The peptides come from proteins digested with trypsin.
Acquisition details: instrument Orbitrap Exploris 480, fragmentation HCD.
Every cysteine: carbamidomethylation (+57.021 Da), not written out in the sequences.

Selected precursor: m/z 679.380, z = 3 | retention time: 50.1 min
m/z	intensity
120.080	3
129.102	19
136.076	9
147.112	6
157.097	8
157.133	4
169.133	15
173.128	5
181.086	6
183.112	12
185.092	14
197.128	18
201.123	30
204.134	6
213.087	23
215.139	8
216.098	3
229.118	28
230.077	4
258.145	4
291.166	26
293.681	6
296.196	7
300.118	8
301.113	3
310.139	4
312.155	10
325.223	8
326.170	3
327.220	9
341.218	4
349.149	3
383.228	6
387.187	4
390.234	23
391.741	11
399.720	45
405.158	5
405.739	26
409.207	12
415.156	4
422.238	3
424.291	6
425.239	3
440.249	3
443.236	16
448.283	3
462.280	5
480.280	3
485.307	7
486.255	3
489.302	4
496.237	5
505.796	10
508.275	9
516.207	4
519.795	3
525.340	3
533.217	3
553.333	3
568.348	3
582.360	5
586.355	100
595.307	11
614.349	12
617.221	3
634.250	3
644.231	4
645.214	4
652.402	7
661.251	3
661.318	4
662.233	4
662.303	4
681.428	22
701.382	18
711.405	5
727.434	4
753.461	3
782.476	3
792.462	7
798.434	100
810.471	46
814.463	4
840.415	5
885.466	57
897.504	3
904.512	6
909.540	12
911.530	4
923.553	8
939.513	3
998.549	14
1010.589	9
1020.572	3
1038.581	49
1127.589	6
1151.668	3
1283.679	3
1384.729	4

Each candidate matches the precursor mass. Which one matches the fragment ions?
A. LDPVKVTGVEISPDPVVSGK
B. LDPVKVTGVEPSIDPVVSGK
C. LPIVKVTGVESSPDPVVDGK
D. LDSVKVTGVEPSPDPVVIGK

Result: A, LDPVKVTGVEISPDPVVSGK. For the b and y ions, the match counts are 28 for A, 25 for B, 3 for C and 6 for D.

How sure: 0.99
Identified fragments: y8 798.434, y6 586.355, y9 885.466, b10 1038.581, b8 810.471, y8^2+ 399.720, a2 201.123, b2 229.118, b8^2+ 405.739, y3 291.166, internal DP 213.087, y4 390.234, y1-H2O 129.102, y7 701.382, internal PV 197.128, y9^2+ 443.236, internal PV-CO 169.133, y10 998.549, internal SP 185.092, b9 909.540, internal PDPV 409.207, internal PDPVVS 595.307, internal DPV 312.155, a10 1010.589, internal PDPVV 508.275, internal SPD 300.118, internal GV 157.097, internal PVK 325.223, b6 652.402, b8-H2O 792.462, internal PVV 296.196, internal PVKV 424.291, y1 147.112, y6^2+ 293.681, y2 204.134, y11 1127.589, y18^2+ 904.512, internal PVVS 383.228, internal PVKVTG 582.360, y14 1384.729, internal PDP 310.139, internal VTG 258.145, y5 489.302, internal TGVE 387.187, internal DPVK 440.249, b11 1151.668, b10-H2O 1020.572, b4 425.239, a8 782.476, b3 326.170, y6-H2O 568.348, b10^2+ 519.795, y13 1283.679, b5 553.333, a5 525.340